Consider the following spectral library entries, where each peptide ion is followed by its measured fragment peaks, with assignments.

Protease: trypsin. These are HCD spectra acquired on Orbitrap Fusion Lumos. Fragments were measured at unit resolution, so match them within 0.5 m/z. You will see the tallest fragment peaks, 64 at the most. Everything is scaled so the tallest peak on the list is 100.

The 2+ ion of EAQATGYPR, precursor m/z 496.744
155.1 = 10
173.1 = 15 = a2
175.1 = 4 = y1
183.0 = 18 = b2-H2O
200.1 = 14
201.1 = 7
255.2 = 11 = y2-NH3
272.2 = 31 = y2
273.2 = 6
283.3 = 9
297.2 = 5 = y5++
301.2 = 6 = a3
311.2 = 53 = b3-H2O
312.2 = 8
323.4 = 5
329.2 = 10 = b3
365.3 = 5
375.6 = 6
378.6 = 6
379.4 = 10
382.3 = 12 = b4-H2O
385.4 = 7
387.9 = 46 = y7-H2O++
393.9 = 4
412.7 = 8
418.5 = 7
435.3 = 11 = y3
436.4 = 4 = y3 13C
444.6 = 7
455.4 = 4
461.2 = 7
465.3 = 6
466.6 = 5
470.4 = 9
479.0 = 13
480.1 = 4
483.2 = 5 = b5-H2O
487.6 = 9 = prec-H2O++
488.5 = 6
490.4 = 4
492.2 = 63 = y4
493.2 = 18 = y4 13C
522.4 = 5
575.4 = 4 = y5-H2O
593.4 = 81 = y5
594.3 = 30 = y5 13C
603.3 = 5
646.3 = 9 = y6-H2O
647.3 = 8
664.4 = 100 = y6
665.4 = 33 = y6 13C
666.3 = 4
719.3 = 8
735.4 = 4
765.3 = 4
775.5 = 16 = y7-NH3
776.4 = 11
792.4 = 24 = y7
793.4 = 12 = y7 13C
814.5 = 7
846.4 = 4 = y8-NH3
847.5 = 5
863.5 = 7 = y8
880.4 = 4
P(correct): 0.99

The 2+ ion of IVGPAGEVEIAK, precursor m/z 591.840
155.1 = 8
169.1 = 6
185.2 = 49 = a2
186.1 = 5
207.1 = 12
208.2 = 5
213.2 = 15 = b2
216.2 = 3
218.2 = 4 = y2
226.1 = 6
235.1 = 12
236.1 = 6
270.2 = 6 = b3
274.2 = 11
275.2 = 5
306.2 = 3
331.3 = 4 = y3
412.3 = 3
417.2 = 3
438.1 = 8
438.8 = 16
457.4 = 55 = y9++
460.3 = 9 = y4
461.3 = 3 = y4 13C
474.4 = 3
477.0 = 4
486.0 = 35 = y10++
501.4 = 5
511.2 = 3
535.4 = 4 = y11++
540.5 = 8
559.4 = 10 = y5
575.3 = 3
576.4 = 3
583.4 = 4
640.4 = 6
688.4 = 6 = y6
706.4 = 3
707.4 = 5
708.4 = 8
745.5 = 36 = y7
746.5 = 12 = y7 13C
753.4 = 8
754.4 = 3
778.4 = 5
779.4 = 9
816.5 = 32 = y8
817.5 = 13 = y8 13C
824.5 = 6 = a9
874.5 = 4
875.5 = 11
876.5 = 23
877.5 = 8
913.6 = 15 = y9
914.5 = 8 = y9 13C
947.5 = 6 = b10-H2O
948.5 = 3 = b10-H2O 13C
970.6 = 100 = y10
971.5 = 48 = y10 13C
972.5 = 3
1001.6 = 11
1002.5 = 5
1069.6 = 10 = y11
1070.6 = 6 = y11 13C
P(correct): 0.99

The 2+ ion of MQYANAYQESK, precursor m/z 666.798
173.1 = 8
175.1 = 10
186.1 = 10
201.0 = 8
204.1 = 11
226.2 = 10
234.2 = 11 = y2
235.1 = 8
243.1 = 24 = b2-NH3
244.2 = 58
248.1 = 9
258.2 = 11
260.2 = 68 = b2
261.1 = 9
277.2 = 12
292.2 = 10
345.2 = 15 = y3-H2O
348.2 = 9
349.2 = 13
359.1 = 9
363.2 = 18 = y3
389.3 = 8
390.3 = 10
392.2 = 9
407.3 = 14
408.2 = 8
420.2 = 9 = y7++
421.2 = 9
423.2 = 23 = b3
445.2 = 9
473.3 = 9 = y4-H2O
474.3 = 15
491.3 = 23 = y4
492.3 = 12
502.3 = 8
520.4 = 11
531.3 = 11
538.2 = 9
583.5 = 9
591.4 = 9
592.4 = 23
626.5 = 10
648.4 = 20
649.4 = 29
654.3 = 30 = y5
658.5 = 17
660.5 = 8
725.4 = 24 = y6
726.3 = 21
788.4 = 17
839.5 = 41 = y7
840.5 = 16 = y7 13C
844.5 = 14
845.4 = 25
846.5 = 8
889.4 = 12
910.5 = 55 = y8
911.5 = 16 = y8 13C
916.5 = 13
917.4 = 8
1031.5 = 14
1073.5 = 100 = y9
1074.5 = 49 = y9 13C
1184.6 = 17 = y10-NH3
P(correct): 0.99

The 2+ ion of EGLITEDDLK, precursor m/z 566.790
169.1 = 4 = b2-H2O
187.1 = 16 = b2
197.1 = 1
199.2 = 5
215.2 = 3
227.1 = 1
231.1 = 2
233.3 = 2
242.2 = 1
254.2 = 5
260.2 = 11 = y2
261.2 = 2
272.1 = 2 = a3
282.1 = 5 = b3-H2O
300.2 = 15 = b3
301.3 = 2
344.2 = 1
346.2 = 2
360.2 = 3
367.3 = 11
368.2 = 2
375.2 = 5 = y3
385.3 = 3 = a4
395.2 = 2 = b4-H2O
417.4 = 3 = y7++
443.2 = 1
445.2 = 1
461.2 = 9
462.2 = 2
464.8 = 1
473.3 = 2
478.3 = 2
490.3 = 9 = y4
491.3 = 2 = y4 13C
496.3 = 4 = b5-H2O
546.3 = 4
548.9 = 2
556.3 = 3
557.4 = 1
574.2 = 7
575.2 = 2
601.3 = 4 = y5-H2O
602.3 = 1
619.3 = 20 = y5
620.3 = 4 = y5 13C
669.4 = 1
676.4 = 1
687.4 = 1
688.4 = 2
702.4 = 4 = y6-H2O
703.4 = 1
720.4 = 100 = y6
721.3 = 34 = y6 13C
722.0 = 6
815.5 = 2 = y7-H2O
816.5 = 1
833.5 = 37 = y7
834.5 = 17 = y7 13C
837.4 = 1
872.5 = 2
946.6 = 4 = y8
947.6 = 2 = y8 13C
1003.6 = 4 = y9
1004.6 = 2 = y9 13C
P(correct): 0.99

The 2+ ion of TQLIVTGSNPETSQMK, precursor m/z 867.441
195.1 = 9
199.2 = 8
202.3 = 8 = a2
212.1 = 6 = b2-H2O
227.2 = 15
230.1 = 100 = b2
231.1 = 7
242.1 = 6
299.0 = 6
325.1 = 8 = b3-H2O
326.2 = 9 = b3-NH3
329.2 = 8
343.2 = 100 = b3
344.1 = 12
369.3 = 7
371.2 = 6
388.3 = 7 = y3-H2O
424.3 = 7
428.3 = 13 = a4
439.3 = 6 = b4-NH3
442.3 = 10
444.3 = 8
456.3 = 26 = b4
459.2 = 6
493.3 = 19 = y4
526.4 = 11
527.3 = 6
538.3 = 7 = b5-NH3
543.3 = 9
555.3 = 9 = b5
594.4 = 21 = y5
595.3 = 9 = y5 13C
721.6 = 6
733.8 = 7
741.2 = 8
755.5 = 7
803.5 = 24 = y7-NH3
820.5 = 50 = y7
821.4 = 20 = y7 13C
849.5 = 8
850.4 = 8
858.8 = 12 = prec-H2O++
934.5 = 14 = y8
957.5 = 7
1021.6 = 16 = y9
1022.5 = 8 = y9 13C
1078.5 = 69 = y10
1079.5 = 28 = y10 13C
1140.5 = 6
1158.6 = 13
1159.6 = 14
1161.5 = 9 = y11-H2O
1162.6 = 8 = y11-H2O 13C
1179.5 = 95 = y11
1180.6 = 37 = y11 13C
1260.6 = 9 = y12-H2O
1278.6 = 99 = y12
1279.7 = 59 = y12 13C
1373.7 = 6 = y13-H2O
1391.7 = 38 = y13
1392.8 = 23 = y13 13C
1487.7 = 7 = y14-NH3
1504.8 = 19 = y14
1505.7 = 11 = y14 13C
P(correct): 0.99

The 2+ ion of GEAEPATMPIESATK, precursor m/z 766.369
159.1 = 5 = a2
169.1 = 8 = b2-H2O
173.0 = 4
187.1 = 33 = b2
201.1 = 19
248.2 = 3 = y2
252.2 = 4
258.1 = 33 = b3
259.1 = 3
270.1 = 11
271.1 = 3
298.1 = 2
316.2 = 2
324.2 = 2
340.2 = 4
341.2 = 3
342.2 = 2
355.2 = 3
359.2 = 8 = a4
363.2 = 3
369.2 = 3 = b4-H2O
373.3 = 6 = y7++
381.2 = 4
383.2 = 3
387.2 = 10 = b4
401.3 = 6
406.2 = 9 = y4
427.3 = 2
438.8 = 2 = y8++
470.3 = 2
480.3 = 4
498.3 = 4
517.3 = 2 = y5-H2O
535.3 = 9 = y5
555.4 = 2 = b6
564.3 = 8 = y11-H2O++
564.9 = 5
570.4 = 6
573.6 = 31 = y11++
599.4 = 3
620.4 = 2
727.5 = 4 = y7-H2O
740.4 = 5
745.5 = 74 = y7
746.4 = 24 = y7 13C
827.4 = 2
876.5 = 19 = y8
877.5 = 7 = y8 13C
880.4 = 3
898.5 = 3
945.6 = 2
959.6 = 2 = y9-H2O
977.6 = 30 = y9
978.5 = 13 = y9 13C
981.5 = 2
999.5 = 2
1048.6 = 15 = y10
1049.5 = 8 = y10 13C
1127.7 = 8 = y11-H2O
1128.6 = 4
1145.7 = 100 = y11
1146.6 = 55 = y11 13C
1147.7 = 5
1274.7 = 3 = y12
P(correct): 0.99